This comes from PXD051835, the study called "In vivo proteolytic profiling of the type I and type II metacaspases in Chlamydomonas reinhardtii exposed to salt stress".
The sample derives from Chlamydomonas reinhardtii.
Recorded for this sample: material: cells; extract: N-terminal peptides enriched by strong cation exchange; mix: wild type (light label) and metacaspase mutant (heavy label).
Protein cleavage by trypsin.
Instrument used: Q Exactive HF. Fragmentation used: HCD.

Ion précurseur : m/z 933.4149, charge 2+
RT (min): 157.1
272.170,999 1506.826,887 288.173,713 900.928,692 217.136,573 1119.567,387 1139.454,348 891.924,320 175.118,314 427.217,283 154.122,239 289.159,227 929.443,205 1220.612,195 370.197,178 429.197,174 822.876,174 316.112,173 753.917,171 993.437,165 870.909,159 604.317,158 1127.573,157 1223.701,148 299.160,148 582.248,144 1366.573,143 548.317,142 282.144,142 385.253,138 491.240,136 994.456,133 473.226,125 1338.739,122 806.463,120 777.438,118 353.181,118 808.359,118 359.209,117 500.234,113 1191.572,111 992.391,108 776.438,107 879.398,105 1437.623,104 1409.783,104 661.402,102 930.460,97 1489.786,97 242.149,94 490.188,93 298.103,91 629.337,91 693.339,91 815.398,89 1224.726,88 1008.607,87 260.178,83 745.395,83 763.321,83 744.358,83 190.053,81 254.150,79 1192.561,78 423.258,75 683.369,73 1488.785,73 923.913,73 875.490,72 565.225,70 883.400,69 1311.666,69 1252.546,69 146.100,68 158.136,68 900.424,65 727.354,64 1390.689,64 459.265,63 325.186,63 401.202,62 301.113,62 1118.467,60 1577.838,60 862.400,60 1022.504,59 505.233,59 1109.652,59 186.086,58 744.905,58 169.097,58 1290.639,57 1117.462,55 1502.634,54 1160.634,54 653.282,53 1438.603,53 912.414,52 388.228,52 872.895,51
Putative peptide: [Acetyl]-ASDLANIFNDEEAGSDR
How sure: high, 90%
Monoisotopic mass: 1864.8075 Da
Error: +4.1 ppm
Share of listed intensity explained: 13%
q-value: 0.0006
Source protein: Copper responsive regulator 1 (CRR1, Q50H72)
Location: 2-18
Taxon: Chlamydomonas reinhardtii
Labelled peaks: 1139.454 y10, 175.118 y1, 429.197 b4, 316.112 b3, 1366.573 y12, 500.234 b5, 992.391 y9, 1437.623 y13, 298.103 b3-H2O, 763.321 y7, 1252.546 y11, 727.354 b7, 401.202 a4, 505.233 y5